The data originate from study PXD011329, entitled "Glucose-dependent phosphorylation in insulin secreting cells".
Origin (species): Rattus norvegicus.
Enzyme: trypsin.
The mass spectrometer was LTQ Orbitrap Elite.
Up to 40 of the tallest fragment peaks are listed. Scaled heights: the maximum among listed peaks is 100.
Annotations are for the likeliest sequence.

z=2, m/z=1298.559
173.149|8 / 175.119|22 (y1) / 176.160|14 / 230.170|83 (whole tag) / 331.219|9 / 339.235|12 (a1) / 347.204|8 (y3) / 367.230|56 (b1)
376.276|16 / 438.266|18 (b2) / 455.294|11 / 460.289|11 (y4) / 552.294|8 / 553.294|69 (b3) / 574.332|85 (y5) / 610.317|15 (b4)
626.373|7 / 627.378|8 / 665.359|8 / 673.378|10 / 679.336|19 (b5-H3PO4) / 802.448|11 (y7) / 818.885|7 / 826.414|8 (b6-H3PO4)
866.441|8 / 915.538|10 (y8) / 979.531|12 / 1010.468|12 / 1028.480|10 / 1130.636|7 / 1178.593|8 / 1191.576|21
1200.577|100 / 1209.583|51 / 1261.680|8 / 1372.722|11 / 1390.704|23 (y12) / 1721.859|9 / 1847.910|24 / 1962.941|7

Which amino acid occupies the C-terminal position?
Arginine (R)

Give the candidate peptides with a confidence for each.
{"[TMT6plex]-HADGS[Phospho]FS[Phospho]DEMNTILDNLATR": "98%"}

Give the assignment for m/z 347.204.
The signal at m/z 347.204 is annotated y3: the last 3 residues (ATR), charge 1+.

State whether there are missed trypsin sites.
No site was missed.